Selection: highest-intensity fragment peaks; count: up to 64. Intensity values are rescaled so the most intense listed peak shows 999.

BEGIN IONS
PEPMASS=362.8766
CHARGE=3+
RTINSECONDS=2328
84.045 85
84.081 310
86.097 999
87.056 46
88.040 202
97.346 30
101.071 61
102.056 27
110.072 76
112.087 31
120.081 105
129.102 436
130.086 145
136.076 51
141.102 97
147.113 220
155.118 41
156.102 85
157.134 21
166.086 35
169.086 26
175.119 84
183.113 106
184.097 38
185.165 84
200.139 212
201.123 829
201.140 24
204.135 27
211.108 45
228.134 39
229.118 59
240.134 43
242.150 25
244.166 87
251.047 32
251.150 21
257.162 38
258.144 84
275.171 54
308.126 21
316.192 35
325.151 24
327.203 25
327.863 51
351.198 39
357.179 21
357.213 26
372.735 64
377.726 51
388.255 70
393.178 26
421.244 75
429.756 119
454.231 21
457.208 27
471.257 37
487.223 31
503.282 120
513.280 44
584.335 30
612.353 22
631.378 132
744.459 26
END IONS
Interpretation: DINLKDLQK 99%
Chemical formula: C47H83N13O16 | Theoretical neutral mass: 1085.6081 Da | Share of listed intensity explained: 75% | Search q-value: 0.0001 | Neutral mass: 1085.608 Da | Order not fixed by the main ion series: D1-I2
Identified fragments:
- y1, 147.113
- y2, 275.171
- y3, 388.255
- y4, 503.282
- y5, 631.378
- y5++, 316.192
- y6, 744.459
- y6++, 372.735
- y7++, 429.756
- b2, 229.118
- b5, 584.335
- y1-H2O, 129.102
- y1-NH3, 130.086
- y2-H2O, 257.162
- y2-NH3, 258.144
- y7-NH3++, 421.244
- b2-H2O, 211.108
- b3-H2O, 325.151
- a1, 88.040
- a2, 201.123
- int. IN-CO, 200.139
- int. IN, 228.134
- int. LQ, 242.150
- int. DLQ, 357.179
- int. LKD, 357.213
- int. NLKD, 471.257
- Imm-Q-NH3, 84.045
- Imm-K-NH3, 84.081
- Imm-L/I, 86.097
- Imm-N, 87.056
- Imm-Q, 101.071

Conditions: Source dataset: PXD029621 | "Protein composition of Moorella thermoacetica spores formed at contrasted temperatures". The biological source of the sample is Moorella thermoacetica ATCC 39073. The digestion used trypsin. Fragmentation: HCD; instrument: Exactive Plus.